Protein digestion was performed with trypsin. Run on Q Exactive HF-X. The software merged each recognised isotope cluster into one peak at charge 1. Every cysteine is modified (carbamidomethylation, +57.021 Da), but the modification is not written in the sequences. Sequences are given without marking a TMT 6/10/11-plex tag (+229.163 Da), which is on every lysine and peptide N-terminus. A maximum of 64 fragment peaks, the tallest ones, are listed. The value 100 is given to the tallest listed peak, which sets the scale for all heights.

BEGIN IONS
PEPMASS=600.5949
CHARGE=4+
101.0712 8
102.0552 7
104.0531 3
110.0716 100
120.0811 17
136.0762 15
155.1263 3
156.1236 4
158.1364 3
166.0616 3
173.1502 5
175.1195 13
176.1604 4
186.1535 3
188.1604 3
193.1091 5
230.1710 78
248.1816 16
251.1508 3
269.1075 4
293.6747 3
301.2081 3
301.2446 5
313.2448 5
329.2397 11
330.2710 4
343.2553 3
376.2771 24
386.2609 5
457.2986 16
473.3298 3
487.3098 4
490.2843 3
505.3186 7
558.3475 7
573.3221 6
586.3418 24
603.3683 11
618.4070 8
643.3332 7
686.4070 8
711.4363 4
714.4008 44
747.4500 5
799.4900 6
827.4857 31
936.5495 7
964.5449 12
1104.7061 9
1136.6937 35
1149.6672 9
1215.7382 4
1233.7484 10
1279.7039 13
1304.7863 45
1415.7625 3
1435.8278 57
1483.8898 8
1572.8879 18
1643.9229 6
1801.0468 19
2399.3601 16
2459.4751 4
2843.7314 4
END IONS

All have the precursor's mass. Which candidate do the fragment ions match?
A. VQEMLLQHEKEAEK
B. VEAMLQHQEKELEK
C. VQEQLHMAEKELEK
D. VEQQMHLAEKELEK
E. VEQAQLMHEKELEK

Option C.

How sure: 0.99
Fragment ions:
101.0712,immonium Q
102.0552,immonium E
104.0531,immonium M
110.0716,immonium H
230.1710,intact tag
251.1508,int(LH)
269.1075,int(HM)
301.2446,a(1)
329.2397,b(1)
376.2771,y(1)
457.2986,b(2)
487.3098,y(2)-H2O
505.3186,y(2)
558.3475,a(3)
586.3418,b(3)
618.4070,y(3)
686.4070,a(4)
714.4008,b(4)
747.4500,y(4)
799.4900,a(5)
827.4857,b(5)
936.5495,a(6)
964.5449,b(6)
1104.7061,y(5)
1215.7382,y(6)-H2O
1233.7484,y(6)
1304.7863,y(7)
1435.8278,y(8)
1572.8879,y(9)
2399.3601,precursor